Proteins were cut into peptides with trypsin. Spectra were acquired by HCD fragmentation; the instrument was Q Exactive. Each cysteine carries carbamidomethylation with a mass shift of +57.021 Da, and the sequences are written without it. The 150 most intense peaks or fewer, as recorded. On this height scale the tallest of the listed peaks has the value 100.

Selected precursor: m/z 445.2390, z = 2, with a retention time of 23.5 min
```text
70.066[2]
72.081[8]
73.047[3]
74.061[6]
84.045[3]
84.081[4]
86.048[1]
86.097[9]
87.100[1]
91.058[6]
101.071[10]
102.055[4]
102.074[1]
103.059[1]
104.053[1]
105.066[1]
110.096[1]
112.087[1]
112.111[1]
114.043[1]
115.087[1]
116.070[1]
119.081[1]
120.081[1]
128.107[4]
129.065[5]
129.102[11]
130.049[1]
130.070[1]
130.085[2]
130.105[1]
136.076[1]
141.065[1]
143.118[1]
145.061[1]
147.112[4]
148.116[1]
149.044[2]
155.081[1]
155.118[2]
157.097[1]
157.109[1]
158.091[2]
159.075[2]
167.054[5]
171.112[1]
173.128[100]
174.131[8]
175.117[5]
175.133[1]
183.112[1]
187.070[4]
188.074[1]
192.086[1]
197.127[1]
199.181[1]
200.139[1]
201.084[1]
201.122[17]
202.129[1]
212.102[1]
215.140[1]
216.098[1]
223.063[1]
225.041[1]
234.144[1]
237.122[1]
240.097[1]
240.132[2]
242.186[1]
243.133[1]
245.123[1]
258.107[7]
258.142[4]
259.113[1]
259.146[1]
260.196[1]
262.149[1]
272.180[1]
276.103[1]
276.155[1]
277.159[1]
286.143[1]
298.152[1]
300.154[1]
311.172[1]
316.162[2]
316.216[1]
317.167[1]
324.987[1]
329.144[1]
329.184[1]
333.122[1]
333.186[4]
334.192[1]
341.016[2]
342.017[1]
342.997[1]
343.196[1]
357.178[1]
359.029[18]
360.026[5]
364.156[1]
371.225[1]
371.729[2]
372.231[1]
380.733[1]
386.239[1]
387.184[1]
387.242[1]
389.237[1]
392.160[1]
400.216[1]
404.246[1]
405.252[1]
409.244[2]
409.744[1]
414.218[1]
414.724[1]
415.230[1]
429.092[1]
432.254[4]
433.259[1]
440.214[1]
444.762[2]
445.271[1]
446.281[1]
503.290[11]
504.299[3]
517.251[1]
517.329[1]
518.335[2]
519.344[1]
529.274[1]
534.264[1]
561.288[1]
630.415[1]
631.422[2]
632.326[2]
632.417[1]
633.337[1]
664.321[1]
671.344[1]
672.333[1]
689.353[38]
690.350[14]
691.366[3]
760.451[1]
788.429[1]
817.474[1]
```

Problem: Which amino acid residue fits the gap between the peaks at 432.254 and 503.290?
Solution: Measured gap 71.036 versus residue mass 71.037: a match to alanine (A).

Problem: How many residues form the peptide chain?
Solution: Residue count: 9.

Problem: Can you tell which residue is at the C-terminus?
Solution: Arginine (R)

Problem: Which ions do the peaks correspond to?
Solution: y1 +R = 175.117; y2 +S = 262.149; y3 +A = 333.186; y4 +V = 432.254; y5 +A = 503.290; y6 +E = 632.326; y7 +G = 689.353; b2 +TV = 201.122; b3 +G = 258.142; b4 +E = 387.184; y1-H2O = 157.109; y1-NH3 = 158.091; y2-NH3 = 245.123; y3-NH3 = 316.162; y7-H2O = 671.344; y7-NH3 = 672.333; b2-H2O = 183.112; b3-H2O = 240.132; b5-H2O = 440.214; a1 = 74.061; a2 = 173.128; internal-VG-CO = 129.102; internal-AS-H2O = 141.065; internal-AV-CO = 143.118; internal-VG = 157.097; internal-AS = 159.075; internal-AV = 171.112; internal-GE = 187.070; internal-EA = 201.084; internal-GEA-H2O = 240.097; internal-GEA = 258.107; internal-EAV = 300.154; immonium V = 72.081; immonium E-H2O = 84.045; immonium E = 102.055; immonium R-NH3 = 112.087; immonium E M+1 = 103.059; a2 M+1 = 174.131; a2 M+2 = 175.133; internal-GE M+1 = 188.074; internal-GEA M+1 = 259.113; b3 M+1 = 259.146; y3-NH3 M+1 = 317.167; y3 M+1 = 334.192; y4 M+1 = 433.259

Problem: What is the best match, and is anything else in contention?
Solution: TVGEAVASR, confident, 99%

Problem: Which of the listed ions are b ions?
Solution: b2, b3 and b4.

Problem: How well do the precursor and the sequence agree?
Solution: Referenced to the computed m/z of 445.2405, the error is -3.4 ppm.

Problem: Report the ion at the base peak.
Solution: m/z 173.128 is a2: the first 2 residues (TV), charge 1+, minus CO.